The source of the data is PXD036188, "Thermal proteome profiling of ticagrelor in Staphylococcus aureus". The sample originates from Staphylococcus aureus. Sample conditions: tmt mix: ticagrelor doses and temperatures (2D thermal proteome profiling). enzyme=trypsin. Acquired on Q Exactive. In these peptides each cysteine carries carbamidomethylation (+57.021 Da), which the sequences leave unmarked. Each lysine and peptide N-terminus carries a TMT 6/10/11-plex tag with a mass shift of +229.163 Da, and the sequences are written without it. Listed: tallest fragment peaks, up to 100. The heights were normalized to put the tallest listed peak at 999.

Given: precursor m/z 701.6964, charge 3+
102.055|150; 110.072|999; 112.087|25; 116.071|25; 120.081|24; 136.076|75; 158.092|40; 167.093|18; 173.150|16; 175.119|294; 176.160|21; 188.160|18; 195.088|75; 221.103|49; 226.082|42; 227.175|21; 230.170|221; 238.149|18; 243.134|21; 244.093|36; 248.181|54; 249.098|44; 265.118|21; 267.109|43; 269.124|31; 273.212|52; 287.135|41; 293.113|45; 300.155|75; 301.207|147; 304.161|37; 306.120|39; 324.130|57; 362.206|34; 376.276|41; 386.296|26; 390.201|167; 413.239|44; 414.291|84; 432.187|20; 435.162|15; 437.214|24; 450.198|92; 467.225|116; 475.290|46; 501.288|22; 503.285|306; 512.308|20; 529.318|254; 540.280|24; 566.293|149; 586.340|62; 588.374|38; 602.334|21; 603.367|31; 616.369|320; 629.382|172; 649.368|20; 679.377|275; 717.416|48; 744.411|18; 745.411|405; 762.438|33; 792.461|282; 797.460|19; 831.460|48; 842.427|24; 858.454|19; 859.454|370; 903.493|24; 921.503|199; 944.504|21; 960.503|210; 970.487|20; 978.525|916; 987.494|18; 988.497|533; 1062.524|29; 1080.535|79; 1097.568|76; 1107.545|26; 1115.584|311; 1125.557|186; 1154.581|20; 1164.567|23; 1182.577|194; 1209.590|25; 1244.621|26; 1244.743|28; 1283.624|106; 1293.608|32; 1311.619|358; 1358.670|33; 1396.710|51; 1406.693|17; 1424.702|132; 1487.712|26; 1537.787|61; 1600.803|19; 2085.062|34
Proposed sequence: CLLENEHGEILVYER
Confidence: very strong
Competing matches: -
Molecular formula: C89[13C]4H148N23[15N]O29S
Calculated mass: 2102.0669 Da
Precursor mass error: +0.2 ppm
Explained intensity: 85%
Backbone bonds with an ion: 14 of 14
Peptide ends: one end was not made by the enzyme
Assigned peaks: 102.055 (imm E) | 110.072 (imm H) | 112.087 (imm R-NH3) | 136.076 (imm Y) | 158.092 (y1-NH3) | 167.093 (HG-CO internal) | 175.119 (y1) | 195.088 (HG internal) | 226.082 (EN-H2O internal) | 227.175 (LL internal) | 230.170 (intact tag) | 243.134 (LE internal) | 244.093 (EN internal) | 249.098 (EH-H2O internal) | 265.118 (YE-CO internal) | 267.109 (EH internal) | 287.135 (y2-NH3) | 293.113 (YE internal) | 300.155 (GEI internal) | 304.161 (y2) | 306.120 (EHG-H2O internal) | 324.130 (EHG internal) | 362.206 (a1) | 390.201 (b1) | 413.239 (GEIL internal) | 437.214 (HGEI internal) | 450.198 (y3-NH3) | 467.225 (y3) | 475.290 (a2) | 503.285 (b2) | 566.293 (y4) | 588.374 (a3) | 616.369 (b3) | 679.377 (y5) | 717.416 (a4) | 745.411 (b4) | 792.461 (y6) | 831.460 (a5) | 842.427 (b5-NH3) | 859.454 (b5) | 903.493 (y7-H2O) | 921.503 (y7) | 960.503 (a6) | 970.487 (b6-H2O) | 978.525 (y8) | 988.497 (b6) | 1097.568 (y9-H2O) | 1107.545 (b7-H2O) | 1115.584 (y9) | 1125.557 (b7) | 1154.581 (a8) | 1164.567 (b8-H2O) | 1182.577 (b8) | 1244.621 (y10) | 1283.624 (a9) | 1293.608 (b9-H2O) | 1311.619 (b9) | 1358.670 (y11) | 1396.710 (a10) | 1406.693 (b10-H2O) | 1424.702 (b10) | 1487.712 (y12) | 1537.787 (b11) | 1600.803 (y13)